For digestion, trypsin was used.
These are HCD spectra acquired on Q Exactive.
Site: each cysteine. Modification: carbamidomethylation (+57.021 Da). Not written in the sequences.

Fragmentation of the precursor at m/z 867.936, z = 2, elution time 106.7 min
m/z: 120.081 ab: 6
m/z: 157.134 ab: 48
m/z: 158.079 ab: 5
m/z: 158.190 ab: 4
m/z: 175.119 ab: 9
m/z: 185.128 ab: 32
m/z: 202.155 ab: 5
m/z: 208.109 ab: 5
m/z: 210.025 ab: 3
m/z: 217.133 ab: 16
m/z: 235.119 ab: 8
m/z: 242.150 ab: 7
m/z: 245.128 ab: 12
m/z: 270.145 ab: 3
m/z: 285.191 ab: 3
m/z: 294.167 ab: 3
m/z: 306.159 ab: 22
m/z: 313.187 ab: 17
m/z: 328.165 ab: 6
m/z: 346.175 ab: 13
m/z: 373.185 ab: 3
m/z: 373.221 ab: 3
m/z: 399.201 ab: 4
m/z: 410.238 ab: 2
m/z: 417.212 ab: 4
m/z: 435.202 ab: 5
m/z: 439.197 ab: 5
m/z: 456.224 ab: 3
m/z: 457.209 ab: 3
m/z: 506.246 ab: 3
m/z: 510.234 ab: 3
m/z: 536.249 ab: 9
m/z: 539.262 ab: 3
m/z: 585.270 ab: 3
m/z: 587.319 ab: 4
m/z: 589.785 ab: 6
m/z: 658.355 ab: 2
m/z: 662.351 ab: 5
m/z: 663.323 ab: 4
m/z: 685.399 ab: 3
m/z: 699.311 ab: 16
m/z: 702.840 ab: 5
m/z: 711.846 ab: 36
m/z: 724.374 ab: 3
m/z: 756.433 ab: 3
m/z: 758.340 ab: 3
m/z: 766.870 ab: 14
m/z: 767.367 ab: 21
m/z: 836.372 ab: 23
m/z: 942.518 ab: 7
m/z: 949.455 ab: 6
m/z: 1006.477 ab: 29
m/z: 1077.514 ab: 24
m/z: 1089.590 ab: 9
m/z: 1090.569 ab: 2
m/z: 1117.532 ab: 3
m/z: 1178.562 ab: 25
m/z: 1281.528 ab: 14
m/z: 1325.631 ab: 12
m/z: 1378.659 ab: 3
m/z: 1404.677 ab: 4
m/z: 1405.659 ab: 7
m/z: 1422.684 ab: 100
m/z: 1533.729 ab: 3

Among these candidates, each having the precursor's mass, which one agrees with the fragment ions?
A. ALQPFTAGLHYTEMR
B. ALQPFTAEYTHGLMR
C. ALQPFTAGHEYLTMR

A - ALQPFTAGLHYTEMR.

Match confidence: 0.99
Fragment matches: y1 175.119, y2 306.159, y3 435.202, y4 536.249, y5 699.311, y6 836.372, y7 949.455, y8 1006.477, y9 1077.514, y9++ 539.262, y10 1178.562, y10++ 589.785, y11 1325.631, y11++ 663.323, y12 1422.684, y12++ 711.846, b2 185.128, b3 313.187, b4 410.238, b6 658.355, y12-H2O 1404.677, y12-NH3 1405.659, y12-H2O++ 702.840, y13-NH3 1533.729, y13-H2O++ 766.870, y13-NH3++ 767.367, a2 157.134, a3 285.191, internal PF-CO 217.133, internal LQ 242.150, internal PF 245.128, internal PFT-H2O 328.165, internal PFT 346.175, internal QPF 373.185, internal PFTA 417.212, internal PFTAGL 587.319, immonium F 120.081
Probably co-isolated: HRPDGSVNMGDDPHFWAQALPTR (3+), giving b2 294.167, y3 373.221, b4 506.246, y6 685.399, y7 756.433, y8 942.518, y9 1089.590, b12 1281.528